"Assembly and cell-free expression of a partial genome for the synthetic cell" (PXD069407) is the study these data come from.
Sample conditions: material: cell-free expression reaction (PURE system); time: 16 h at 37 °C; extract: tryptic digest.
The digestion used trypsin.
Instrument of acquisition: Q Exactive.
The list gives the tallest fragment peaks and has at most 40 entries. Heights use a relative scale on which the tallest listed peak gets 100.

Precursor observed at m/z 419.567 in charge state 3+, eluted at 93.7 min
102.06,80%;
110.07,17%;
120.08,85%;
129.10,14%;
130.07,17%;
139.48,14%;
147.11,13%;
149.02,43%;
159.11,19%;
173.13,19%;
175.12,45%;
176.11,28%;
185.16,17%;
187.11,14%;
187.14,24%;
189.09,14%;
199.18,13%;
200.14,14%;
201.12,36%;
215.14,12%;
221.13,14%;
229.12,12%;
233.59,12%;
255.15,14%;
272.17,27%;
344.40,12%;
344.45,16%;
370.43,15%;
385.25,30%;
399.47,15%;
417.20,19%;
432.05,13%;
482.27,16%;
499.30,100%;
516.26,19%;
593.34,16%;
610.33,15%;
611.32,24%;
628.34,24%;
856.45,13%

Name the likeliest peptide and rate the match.
VSTLDLENLPR
Confidence: 0.99
Other candidates: none close

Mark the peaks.
499.30,y4
102.06,immonium E
175.12,y1
385.25,y3
272.17,y2
628.34,y5
611.32,y5-NH3
417.20,internal-STLD
516.26,b5
159.11,a2
482.27,y4-NH3
610.33,y5-H2O
187.11,b2
255.15,y2-NH3
856.45,y7

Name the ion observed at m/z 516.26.
The peak at m/z 516.26 is assigned to b5, which represents the first 5 residues (VSTLD), charge 1+.